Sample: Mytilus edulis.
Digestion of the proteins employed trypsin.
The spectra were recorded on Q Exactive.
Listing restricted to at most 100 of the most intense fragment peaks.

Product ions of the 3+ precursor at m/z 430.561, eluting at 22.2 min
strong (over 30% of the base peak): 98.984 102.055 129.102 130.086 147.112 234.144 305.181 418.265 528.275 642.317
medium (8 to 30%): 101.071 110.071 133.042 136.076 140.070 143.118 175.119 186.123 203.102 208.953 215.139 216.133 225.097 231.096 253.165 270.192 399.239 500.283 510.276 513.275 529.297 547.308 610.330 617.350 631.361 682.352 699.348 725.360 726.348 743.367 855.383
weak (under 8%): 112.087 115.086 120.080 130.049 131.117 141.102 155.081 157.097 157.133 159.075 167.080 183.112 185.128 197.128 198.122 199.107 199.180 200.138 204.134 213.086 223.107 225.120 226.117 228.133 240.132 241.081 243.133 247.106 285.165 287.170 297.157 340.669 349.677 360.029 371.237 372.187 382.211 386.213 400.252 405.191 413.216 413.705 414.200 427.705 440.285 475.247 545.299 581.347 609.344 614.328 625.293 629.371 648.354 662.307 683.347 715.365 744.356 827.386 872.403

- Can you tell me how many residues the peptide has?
  11 residues long.

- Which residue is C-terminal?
  It is lysine (K).

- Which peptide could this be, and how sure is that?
  LREENTELASK - 0.99

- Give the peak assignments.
  129.10 is y1-H2O, 234.14 is y2, 147.11 is y1, 418.27 is y4, 305.18 is y3, 642.32 is b5, 130.09 is y1-NH3, 102.06 is Imm-E, 528.28 is b4, 253.17 is b2-NH3, 216.13 is y2-H2O, 547.31 is y5, 529.30 is y5-H2O, 203.10 is internal TE-CO, 500.28 is a4, 725.36 is b6-H2O, 743.37 is b6, 855.38 is b7-NH3, 231.10 is internal TE, 270.19 is b2, 215.14 is internal EL-CO, 872.40 is b7, 185.13 is internal LA, 157.13 is internal LA-CO, 287.17 is y3-H2O, 648.35 is y6, 159.08 is internal AS, 371.24 is a3, 614.33 is a5, 213.09 is internal TE-H2O, 382.21 is b3-NH3, 625.29 is b5-NH3, 112.09 is Imm-R-NH3, 400.25 is y4-H2O, 372.19 is b6 2+, 427.71 is b7-H2O 2+, 243.13 is internal EL

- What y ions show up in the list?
  y1, y2, y3, y4, y5 and y6.

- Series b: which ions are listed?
  b2, b4, b5, b6 and b7.

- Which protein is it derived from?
  Beta-taxilin,Alpha-taxilin,Gamma-taxilin (MEDL_14072, A0A8S3QV05), residues 400 to 410; the same sequence is also encoded elsewhere (other genes: 1).